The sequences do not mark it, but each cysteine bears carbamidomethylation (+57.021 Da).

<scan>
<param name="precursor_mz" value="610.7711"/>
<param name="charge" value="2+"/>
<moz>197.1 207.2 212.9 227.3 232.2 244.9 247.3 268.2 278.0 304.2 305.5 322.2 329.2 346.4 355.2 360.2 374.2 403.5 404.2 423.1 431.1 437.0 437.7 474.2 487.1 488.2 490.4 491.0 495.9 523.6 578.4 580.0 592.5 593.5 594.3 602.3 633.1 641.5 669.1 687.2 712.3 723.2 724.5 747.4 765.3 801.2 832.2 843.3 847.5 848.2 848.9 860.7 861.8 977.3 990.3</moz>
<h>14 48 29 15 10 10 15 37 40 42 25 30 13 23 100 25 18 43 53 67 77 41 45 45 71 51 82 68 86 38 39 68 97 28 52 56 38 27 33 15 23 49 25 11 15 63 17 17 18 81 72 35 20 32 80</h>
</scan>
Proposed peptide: TEEPM(ox)E(me)TEPK (55%); alternatively TEE(me)PM(ox)ETEPK (20%); alternatively something else (25%)
Too few site-determining ions to place the modification firmly.
Observed mass: 1219.528 Da
Identified fragments for the first candidate:
b2-H2O: 212.9
b3: 360.2
y7 2+: 431.1
y4: 474.2
y8 2+: 495.9
b6: 747.4
y7-H2O: 843.3
b7: 848.2
b8: 977.3
y8: 990.3

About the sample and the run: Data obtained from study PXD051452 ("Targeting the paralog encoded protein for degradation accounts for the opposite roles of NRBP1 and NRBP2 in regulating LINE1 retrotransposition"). The sample analysed here came from Homo sapiens. Digested with trypsin. Fragment masses are of low resolution, good to about 0.5 m/z.